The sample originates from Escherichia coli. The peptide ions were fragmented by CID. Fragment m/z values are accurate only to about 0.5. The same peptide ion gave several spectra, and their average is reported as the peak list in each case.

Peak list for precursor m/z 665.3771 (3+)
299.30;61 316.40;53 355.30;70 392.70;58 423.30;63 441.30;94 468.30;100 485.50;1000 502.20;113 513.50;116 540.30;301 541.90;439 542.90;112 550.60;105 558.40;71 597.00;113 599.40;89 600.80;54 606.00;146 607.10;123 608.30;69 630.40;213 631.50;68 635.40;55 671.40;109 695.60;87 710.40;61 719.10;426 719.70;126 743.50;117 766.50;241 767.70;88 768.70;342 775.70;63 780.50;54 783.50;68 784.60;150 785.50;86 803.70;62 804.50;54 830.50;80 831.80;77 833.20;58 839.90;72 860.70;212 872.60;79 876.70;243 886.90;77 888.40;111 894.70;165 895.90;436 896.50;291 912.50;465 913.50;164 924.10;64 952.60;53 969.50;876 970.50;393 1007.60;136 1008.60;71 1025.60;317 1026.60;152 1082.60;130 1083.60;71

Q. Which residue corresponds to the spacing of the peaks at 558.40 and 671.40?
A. A difference of 113.00 is observed; it matches leucine or isoleucine (L/I), residue mass 113.08.

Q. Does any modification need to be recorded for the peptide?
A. No.

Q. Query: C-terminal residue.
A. K, lysine.

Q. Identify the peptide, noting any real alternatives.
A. {"EISEVLLQLPELQNIAGK": "firm, 99%"}

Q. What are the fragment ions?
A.
  441.30 b4-H2O
  485.50 y9^2+
  502.20 y5
  513.50 b9^2+
  540.30 b5-H2O
  541.90 y10^2+
  558.40 b5
  597.00 y11-H2O^2+
  606.00 y11^2+
  630.40 y6
  631.50 y6 iso1
  671.40 b6
  719.10 y13^2+
  743.50 y7
  766.50 b7-H2O
  768.70 y14^2+
  784.60 b7
  785.50 b7 iso1
  833.20 y15^2+
  860.70 b15^2+
  872.60 y8
  876.70 y16^2+
  895.90 b16^2+
  912.50 b8
  913.50 b8 iso1
  969.50 y9
  970.50 y9 iso1
  1007.60 b9-H2O
  1025.60 b9
  1026.60 b9 iso1
  1082.60 y10
  1083.60 y10 iso1

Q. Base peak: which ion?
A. The identity of the m/z 485.50 peak is y9^2+: the last 9 residues (PELQNIAGK), charge 2+.

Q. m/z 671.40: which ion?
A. Ion: b6. m/z: 671.40. Corresponds to the first 6 residues (EISEVL), charge 1+.

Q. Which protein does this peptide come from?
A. Uroporphyrinogen-III synthase (hemD, P09126), residues 110 to 127.